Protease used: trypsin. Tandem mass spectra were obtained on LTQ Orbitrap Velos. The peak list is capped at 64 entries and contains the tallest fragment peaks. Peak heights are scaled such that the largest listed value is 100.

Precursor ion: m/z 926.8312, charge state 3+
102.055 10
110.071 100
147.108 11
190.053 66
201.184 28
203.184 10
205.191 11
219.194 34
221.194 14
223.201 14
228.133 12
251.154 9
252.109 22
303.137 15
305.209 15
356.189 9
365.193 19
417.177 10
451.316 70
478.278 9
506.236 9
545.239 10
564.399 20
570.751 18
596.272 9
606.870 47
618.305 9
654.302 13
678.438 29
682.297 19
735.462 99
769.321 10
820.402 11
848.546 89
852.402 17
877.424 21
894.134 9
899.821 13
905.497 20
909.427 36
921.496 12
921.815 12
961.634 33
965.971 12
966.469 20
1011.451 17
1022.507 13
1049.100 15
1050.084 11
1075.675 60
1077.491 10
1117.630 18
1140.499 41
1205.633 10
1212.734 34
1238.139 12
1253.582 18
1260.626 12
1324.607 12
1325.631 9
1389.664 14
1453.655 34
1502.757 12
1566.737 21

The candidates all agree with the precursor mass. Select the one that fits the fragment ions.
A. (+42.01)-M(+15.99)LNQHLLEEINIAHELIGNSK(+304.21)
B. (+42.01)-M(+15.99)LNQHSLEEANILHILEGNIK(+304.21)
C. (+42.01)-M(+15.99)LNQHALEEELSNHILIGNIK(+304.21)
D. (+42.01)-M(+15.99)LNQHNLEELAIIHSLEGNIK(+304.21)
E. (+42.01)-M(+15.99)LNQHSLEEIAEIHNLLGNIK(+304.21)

E, that is, (+42.01)-M(+15.99)LNQHSLEEIAEIHNLLGNIK(+304.21). The b and y ion matches total 8 for A, 17 for B, 17 for C, 13 for D and 29 for E.

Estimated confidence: firm
Ion assignments:
451.316: y1
564.399: y2
678.438: y3
735.462: y4
848.546: y5
961.634: y6
1075.675: y7
1212.734: y8
606.870: y8++
1049.100: y16++
1117.630: y17++
190.053: b1
303.137: b2
417.177: b3
545.239: b4
682.297: b5
769.321: b6
1011.451: b8
506.236: b8++
1140.499: b9
570.751: b9++
1253.582: b10
1324.607: b11
1453.655: b12
1566.737: b13
852.402: b14++
909.427: b15++
965.971: b16++
1022.507: b17++
1260.626: b11-CH4SO
654.302: b11-NH3++
1389.664: b12-CH4SO
905.497: precursor-CH4SO+++
228.133: int LN
252.109: int HN
356.189: int LNQ
365.193: int IHN
478.278: int IHNL
102.055: E immonium
110.071: H immonium
305.209: tag ion
966.469: b16++ iso1